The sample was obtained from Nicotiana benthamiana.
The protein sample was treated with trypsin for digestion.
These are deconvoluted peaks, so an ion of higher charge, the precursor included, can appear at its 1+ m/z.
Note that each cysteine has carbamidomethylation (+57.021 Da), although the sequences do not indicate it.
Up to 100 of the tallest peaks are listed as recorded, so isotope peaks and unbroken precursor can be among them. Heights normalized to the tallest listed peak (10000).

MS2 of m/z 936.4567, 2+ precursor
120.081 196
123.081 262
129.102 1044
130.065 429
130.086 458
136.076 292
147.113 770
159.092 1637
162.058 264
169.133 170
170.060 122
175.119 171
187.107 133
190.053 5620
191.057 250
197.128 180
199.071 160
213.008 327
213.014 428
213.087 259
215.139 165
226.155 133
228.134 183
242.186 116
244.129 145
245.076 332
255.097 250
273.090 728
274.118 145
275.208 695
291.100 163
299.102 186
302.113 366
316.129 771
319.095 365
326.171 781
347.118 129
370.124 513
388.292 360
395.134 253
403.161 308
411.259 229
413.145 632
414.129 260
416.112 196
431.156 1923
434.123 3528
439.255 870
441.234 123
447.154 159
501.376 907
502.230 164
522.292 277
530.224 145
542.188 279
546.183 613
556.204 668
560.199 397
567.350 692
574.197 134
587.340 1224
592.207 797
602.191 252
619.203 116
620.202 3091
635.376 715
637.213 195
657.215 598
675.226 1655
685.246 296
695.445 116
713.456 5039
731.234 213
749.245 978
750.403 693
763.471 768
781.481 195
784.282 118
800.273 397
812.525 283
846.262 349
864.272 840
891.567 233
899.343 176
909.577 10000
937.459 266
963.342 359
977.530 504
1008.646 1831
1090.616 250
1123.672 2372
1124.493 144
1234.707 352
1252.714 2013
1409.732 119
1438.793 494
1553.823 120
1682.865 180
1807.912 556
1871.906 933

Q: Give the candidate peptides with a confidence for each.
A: (+42.01)-M(+15.99)EDWEDVPVPDLLKK
Chance of being right: 0.99
Lower-ranked matches: none in contention

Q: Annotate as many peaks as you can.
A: 129.102: y1-H2O, 130.086: y1-NH3, 147.113: y1, 159.092: imm(W), 162.058: a1, 169.133: internal VP-CO, 190.053: b1, 191.057: b1 isotope, 197.128: internal VP, 213.087: internal PD, 242.186: internal LK, 245.076: internal ED, 255.097: b2-CH4SO, 274.118: internal DW-CO, 275.208: y2, 291.100: a2, 302.113: internal DW, 316.129: internal WE, 319.095: b2, 326.171: internal PDL, 370.124: b3-CH4SO, 388.292: y3, 413.145: internal EDW-H2O, 416.112: b3-H2O, 431.156: internal EDW, 434.123: b3, 439.255: internal PDLL, 501.376: y4, 522.292: internal PVPDL, 530.224: internal WEDV, 546.183: internal DWED, 556.204: b4-CH4SO, 560.199: internal EDWE, 567.350: internal PDLLK, 592.207: a4, 602.191: b4-H2O, 620.202: b4, 635.376: internal PVPDLL, 685.246: b5-CH4SO, 695.445: y6-H2O, 713.456: y6, 731.234: b5-H2O, 749.245: b5, 800.273: b6-CH4SO, 812.525: y7, 846.262: b6-H2O, 864.272: b6, 891.567: y8-H2O, 899.343: b7-CH4SO, 909.577: y8, 963.342: b7, 1008.646: y9, 1123.672: y10, 1234.707: y11-H2O, 1252.714: y11, 1438.793: y12, 1553.823: y13, 1682.865: y14, 1871.906: parent

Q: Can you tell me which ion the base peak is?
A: The peak at m/z 909.577 comes from y8, that is, the last 8 residues (PVPDLLKK), charge 1+.